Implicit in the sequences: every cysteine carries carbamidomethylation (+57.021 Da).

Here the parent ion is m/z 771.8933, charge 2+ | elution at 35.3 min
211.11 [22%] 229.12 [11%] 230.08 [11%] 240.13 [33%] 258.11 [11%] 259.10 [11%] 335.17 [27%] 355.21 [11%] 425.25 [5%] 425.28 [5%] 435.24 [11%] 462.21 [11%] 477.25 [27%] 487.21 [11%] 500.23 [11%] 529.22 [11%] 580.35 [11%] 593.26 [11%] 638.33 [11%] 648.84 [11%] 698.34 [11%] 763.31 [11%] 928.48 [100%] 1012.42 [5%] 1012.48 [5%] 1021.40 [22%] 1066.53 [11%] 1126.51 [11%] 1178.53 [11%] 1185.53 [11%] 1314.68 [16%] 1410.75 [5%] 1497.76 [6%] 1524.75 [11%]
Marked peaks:
b2 229.12
y4 477.25
b4 487.21
internal PGPTVW 638.33
y12-H2O^2 648.84
y9 928.48
b10 1066.53
y12 1314.68
Peptide: EVEEKPGPTVWGSK (90%)
PTMs: none
Calculated monoisotopic mass: 1541.7726 Da
Error: -0.3 ppm
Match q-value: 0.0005
Neutral mass: 1541.772 Da
Order not fixed by the main ion series: E1-V2, P6-V10, W11-K14

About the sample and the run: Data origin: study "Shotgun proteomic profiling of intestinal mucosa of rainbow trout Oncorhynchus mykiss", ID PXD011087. Sample: Oncorhynchus mykiss. Conditions of this sample: material: posterior intestinal mucosa; treatment: Yersinia ruckeri biotype 1 (CSF007-82) bath exposure; time: 3 days post exposure; extract: FASP tryptic digest. Proteins were proteolysed with trypsin. MS used: TripleTOF 5600.